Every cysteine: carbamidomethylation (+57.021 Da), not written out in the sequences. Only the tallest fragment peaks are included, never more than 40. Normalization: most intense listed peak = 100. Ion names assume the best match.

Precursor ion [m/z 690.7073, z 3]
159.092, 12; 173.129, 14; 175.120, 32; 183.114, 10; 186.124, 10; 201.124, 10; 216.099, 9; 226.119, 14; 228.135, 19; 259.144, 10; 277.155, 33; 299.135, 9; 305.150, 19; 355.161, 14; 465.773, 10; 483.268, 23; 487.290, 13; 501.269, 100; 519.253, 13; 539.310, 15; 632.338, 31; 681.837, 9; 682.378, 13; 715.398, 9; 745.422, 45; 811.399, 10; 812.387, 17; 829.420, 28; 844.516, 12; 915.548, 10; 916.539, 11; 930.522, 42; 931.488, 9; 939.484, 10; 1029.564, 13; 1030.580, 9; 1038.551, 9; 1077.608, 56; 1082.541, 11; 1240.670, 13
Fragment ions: y4 at 501.27 | y6 at 715.40 | y9 at 1029.56 | b2 at 228.14 | b8 at 829.42 | b8-18 at 811.40 | b8-17 at 812.39 | internal PQE at 355.16
Proposed peptide: INNSSLEAIVVTNTIPQEK
Confidence: strong, 90%
Theoretical neutral mass: 2069.1004 Da
Backbone bonds with an ion: 5 of 18
Source protein: ribose-phosphate diphosphokinase (733021, Q1HPL4)
Order taken from the database: I1-N2, N3-A8, I9-V10, V11-N13, T14-I15, P16-K19

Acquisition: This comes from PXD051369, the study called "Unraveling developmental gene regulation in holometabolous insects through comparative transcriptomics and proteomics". This one is from Bombyx mori. Sample details: material: whole animal; time: pupa, day 3 post-pupation; stage: pupa. The protease here was trypsin. Fragmentation was carried out by HCD, with Orbitrap Exploris 480 as the instrument.